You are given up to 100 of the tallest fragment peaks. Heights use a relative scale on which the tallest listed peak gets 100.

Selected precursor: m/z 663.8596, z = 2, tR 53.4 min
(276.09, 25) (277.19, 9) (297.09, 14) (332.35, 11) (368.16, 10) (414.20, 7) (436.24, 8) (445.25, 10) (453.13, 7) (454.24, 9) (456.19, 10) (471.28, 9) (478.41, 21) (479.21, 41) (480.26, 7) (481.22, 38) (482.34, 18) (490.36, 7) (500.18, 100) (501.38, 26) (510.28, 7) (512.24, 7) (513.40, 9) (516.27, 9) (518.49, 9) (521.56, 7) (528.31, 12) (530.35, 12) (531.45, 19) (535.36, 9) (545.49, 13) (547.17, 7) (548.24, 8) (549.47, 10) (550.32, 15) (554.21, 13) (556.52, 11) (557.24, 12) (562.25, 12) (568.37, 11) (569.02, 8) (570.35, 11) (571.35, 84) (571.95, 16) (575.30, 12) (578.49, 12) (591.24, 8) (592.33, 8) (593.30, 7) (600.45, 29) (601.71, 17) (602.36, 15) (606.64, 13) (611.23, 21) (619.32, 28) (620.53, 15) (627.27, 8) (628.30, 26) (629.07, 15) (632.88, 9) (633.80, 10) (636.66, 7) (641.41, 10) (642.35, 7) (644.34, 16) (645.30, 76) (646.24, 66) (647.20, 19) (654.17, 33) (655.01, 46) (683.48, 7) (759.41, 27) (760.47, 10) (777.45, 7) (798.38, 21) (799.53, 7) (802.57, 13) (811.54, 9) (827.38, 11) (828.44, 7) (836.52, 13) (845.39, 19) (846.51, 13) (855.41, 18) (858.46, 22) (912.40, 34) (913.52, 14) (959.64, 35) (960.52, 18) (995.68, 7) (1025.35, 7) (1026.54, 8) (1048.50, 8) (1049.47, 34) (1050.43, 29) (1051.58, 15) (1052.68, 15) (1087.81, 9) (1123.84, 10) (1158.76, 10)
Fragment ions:
332.35	y3 +QGK
445.25	y4 +L
516.27	y5 +A
644.34	y6 +Q
759.41	y7 +D
858.46	y8 +V
959.64	y9 +T
1158.76	y11 +AQ
368.16	b4
568.37	b6 +TV
683.48	b7 +D
811.54	b8 +Q
995.68	b10 +AL
550.32	b6-18
655.01	precursor-18^2+
760.47	y7 iso1
960.52	y9 iso1
Ranked matches:
1. APAQTVDQALQGK: good
Chemical formula: C56H95N17O20 | Monoisotopic mass: 1325.6939 Da | Mass error: +8.1 ppm | Share of listed intensity explained: 16% | Bonds covered: 8 of 12 | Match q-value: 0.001 | Protein match: TonB-dependent receptor (MXAN_4746, Q1D365) | Protein positions: 115-127 | Organism: Myxococcus xanthus | Measured neutral mass: 1325.705 Da

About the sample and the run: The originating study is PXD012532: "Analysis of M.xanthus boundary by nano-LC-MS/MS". This one is from Myxococcus xanthus DK 1622. Experimental condition: strain: DK1622; material: colony cells from interaction zone; medium: CTT agar (1.5%); pairing: wild type with wild type (non-boundary); genotype: wild type. Peptides were produced with trypsin as the protease. Data were collected with CID fragmentation on LTQ Orbitrap Velos. The fragment scans are low resolution (about ±0.5 m/z).